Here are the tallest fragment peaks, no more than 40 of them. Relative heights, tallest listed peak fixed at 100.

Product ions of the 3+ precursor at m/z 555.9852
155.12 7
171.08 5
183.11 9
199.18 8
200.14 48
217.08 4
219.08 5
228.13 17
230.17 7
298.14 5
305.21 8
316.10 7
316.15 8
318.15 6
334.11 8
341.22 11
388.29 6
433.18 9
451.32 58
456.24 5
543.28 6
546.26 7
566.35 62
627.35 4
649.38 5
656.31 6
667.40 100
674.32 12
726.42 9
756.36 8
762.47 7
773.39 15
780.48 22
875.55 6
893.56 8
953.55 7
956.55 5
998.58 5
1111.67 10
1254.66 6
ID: NLLDSMVLITDK[TMTpro] [99%]
Modifications: a TMTpro tag on K12
Elemental formula: C67[13C]7H129N15[15N]2O23S
Theoretical neutral mass: 1664.9343 Da
Error: -0.3 ppm
Explained intensity: 83%
Cleavages seen: 10 of 11
Source protein: Glypican-1 (Gpc1, P35053)
Organism: Rattus norvegicus
Observed mass: 1664.934 Da
Order not fixed by the main ion series: N1-L2
Peak identities: {"200.14": "a(2)", "217.08": "internal TD", "219.08": "internal SM", "228.13": "b(2)", "298.14": "internal LDS-H2O", "305.21": "whole tag", "316.10": "internal DSM-H2O", "316.15": "internal LDS", "318.15": "internal SMV", "334.11": "internal DSM", "341.22": "b(3)", "433.18": "internal DSMV", "451.32": "y(1)", "456.24": "b(4)", "543.28": "b(5)", "566.35": "y(2)", "649.38": "y(3)-H2O", "656.31": "b(6)-H2O", "667.40": "y(3)", "674.32": "b(6)", "756.36": "b(7)-NH3", "762.47": "y(4)-H2O", "773.39": "b(7)", "780.48": "y(4)", "875.55": "y(5)-H2O", "893.56": "y(5)"}

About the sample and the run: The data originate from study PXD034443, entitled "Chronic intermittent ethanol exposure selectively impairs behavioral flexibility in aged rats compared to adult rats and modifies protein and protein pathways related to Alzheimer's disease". This one is from Rattus norvegicus. Experimental condition: material: hippocampus; time: young adult (8 weeks old at start); tmt mix: ethanol gavage and water gavage rats; fraction: 3. Peptides were generated by digestion with trypsin. Mass spectrometer: Q Exactive HF.